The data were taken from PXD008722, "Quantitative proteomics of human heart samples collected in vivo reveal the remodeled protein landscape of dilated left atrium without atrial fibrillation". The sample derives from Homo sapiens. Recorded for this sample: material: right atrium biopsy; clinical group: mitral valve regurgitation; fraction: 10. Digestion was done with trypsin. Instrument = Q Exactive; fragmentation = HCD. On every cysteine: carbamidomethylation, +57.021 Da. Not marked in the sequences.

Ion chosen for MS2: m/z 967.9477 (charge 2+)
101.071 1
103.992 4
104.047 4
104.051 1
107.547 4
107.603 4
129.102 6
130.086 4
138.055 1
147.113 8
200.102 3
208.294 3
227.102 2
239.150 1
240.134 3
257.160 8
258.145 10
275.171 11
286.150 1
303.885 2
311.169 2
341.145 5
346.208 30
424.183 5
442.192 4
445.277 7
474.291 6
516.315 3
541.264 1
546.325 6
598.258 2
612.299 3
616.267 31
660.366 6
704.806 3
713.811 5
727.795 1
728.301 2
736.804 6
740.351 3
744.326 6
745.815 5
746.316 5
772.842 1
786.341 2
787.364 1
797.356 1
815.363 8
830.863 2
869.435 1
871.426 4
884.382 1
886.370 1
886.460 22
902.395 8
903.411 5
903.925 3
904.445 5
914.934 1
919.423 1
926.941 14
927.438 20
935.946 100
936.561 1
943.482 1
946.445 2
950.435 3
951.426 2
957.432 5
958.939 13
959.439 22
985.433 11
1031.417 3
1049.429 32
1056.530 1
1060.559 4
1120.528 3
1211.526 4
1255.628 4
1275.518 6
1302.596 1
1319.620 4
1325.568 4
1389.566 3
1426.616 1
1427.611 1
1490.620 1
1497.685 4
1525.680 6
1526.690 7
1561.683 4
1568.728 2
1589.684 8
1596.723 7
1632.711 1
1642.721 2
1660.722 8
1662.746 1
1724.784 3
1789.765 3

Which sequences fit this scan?
ERNTDQASM[+15.9949]PENTVAQK
Confidence: confident, 99%

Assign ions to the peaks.
- 101.071: imm. Q
- 104.051: imm. M
- 129.102: y1-H2O+
- 130.086: y1-NH3+
- 147.113: y1+
- 200.102: int QA
- 227.102: int PE
- 257.160: y2-H2O+
- 258.145: y2-NH3+
- 275.171: y2+
- 286.150: b2+
- 341.145: int PEN
- 346.208: y3+
- 442.192: int PENT
- 445.277: y4+
- 541.264: int PENTV
- 546.325: y5+
- 598.258: b5-H2O+
- 612.299: int PENTVA
- 616.267: b5+
- 660.366: y6+
- 736.804: b13-H2O++
- 744.326: b6+
- 745.815: b13++
- 746.316: b13++ 13C
- 786.341: b14-H2O++
- 787.364: a7+
- 797.356: b7-H2O+
- 815.363: b7+
- 830.863: b15++
- 869.435: y8-NH3+
- 884.382: b8-H2O+
- 886.460: y8+
- 902.395: b8+
- 935.946: precursor-CH4SO++
- 958.939: precursor-H2O++
- 959.439: precursor-NH3++
- 985.433: b9-CH4SO+
- 1031.417: b9-H2O+
- 1049.429: b9+
- 1056.530: y10-CH4SO+
- 1120.528: y10+
- 1211.526: b11-CH4SO+
- 1255.628: y12-CH4SO+
- 1275.518: b11+
- 1302.596: y12-NH3+
- 1319.620: y12+
- 1325.568: b12-CH4SO+
- 1389.566: b12+
- 1426.616: b13-CH4SO+
- 1427.611: b13-CH4SO+ 13C
- 1490.620: b13+
- 1525.680: b14-CH4SO+
- 1526.690: b14-CH4SO+ 13C
- 1561.683: a14+
- 1589.684: b14+
- 1596.723: b15-CH4SO+
- 1632.711: y15-NH3+
- 1642.721: b15-H2O+
- 1660.722: b15+
- 1724.784: b16-CH4SO+

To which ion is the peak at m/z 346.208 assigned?
m/z 346.208 = y3+; the last 3 residues (AQK), charge 1+.

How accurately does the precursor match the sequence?
+0.5 ppm, based on a calculated m/z of 967.9473.

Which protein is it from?
Myosin-10 (MYH10, P35580), residues 364 to 380.